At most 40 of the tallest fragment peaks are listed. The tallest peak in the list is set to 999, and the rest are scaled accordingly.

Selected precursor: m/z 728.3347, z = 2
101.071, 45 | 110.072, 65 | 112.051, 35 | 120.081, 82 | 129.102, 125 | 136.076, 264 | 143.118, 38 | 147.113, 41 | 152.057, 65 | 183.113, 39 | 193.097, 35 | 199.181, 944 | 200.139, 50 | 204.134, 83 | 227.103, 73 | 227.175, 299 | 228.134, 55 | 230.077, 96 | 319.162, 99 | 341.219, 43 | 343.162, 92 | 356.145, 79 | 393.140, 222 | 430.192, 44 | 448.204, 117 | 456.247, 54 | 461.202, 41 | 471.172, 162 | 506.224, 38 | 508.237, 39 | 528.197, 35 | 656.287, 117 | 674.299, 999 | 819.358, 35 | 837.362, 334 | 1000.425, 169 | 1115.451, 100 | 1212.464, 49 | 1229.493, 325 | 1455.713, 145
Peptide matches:
1. IINDYYPEEDGK | confident, 99%
Modified residues: none
Mass error: -1.2 ppm
Matched intensity: 89%
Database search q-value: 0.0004
From protein: Eukaryotic translation initiation factor 3 subunit B (Eif3b, Q8JZQ9)
Position in protein: 206-217
Species: Mus musculus
Neutral mass: 1454.655 Da
Interpreted peaks: 129.10 (y1-H2O), 136.08 (imm. Y), 147.11 (y1), 199.18 (a2), 200.14 (IN-CO internal), 204.13 (y2), 227.10 (PE internal), 227.18 (b2), 228.13 (IN internal), 230.08 (ND internal), 319.16 (y3), 341.22 (b3), 343.16 (IND internal), 356.15 (PEE internal), 393.14 (NDY internal), 430.19 (y4-H2O), 448.20 (y4), 456.25 (b4), 471.17 (PEED internal), 506.22 (INDY internal), 528.20 (PEEDG internal), 656.29 (y6-H2O), 674.30 (y6), 819.36 (y7-H2O), 837.36 (y7), 1000.43 (y8), 1115.45 (y9), 1212.46 (y10-NH3), 1229.49 (y10)

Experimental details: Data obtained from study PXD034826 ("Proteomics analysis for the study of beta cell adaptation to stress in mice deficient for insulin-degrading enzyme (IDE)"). Sample: Mus musculus. Digestion enzyme: trypsin. Acquired on timsTOF. These are deconvoluted peaks, so an ion of higher charge, the precursor included, can appear at its 1+ m/z.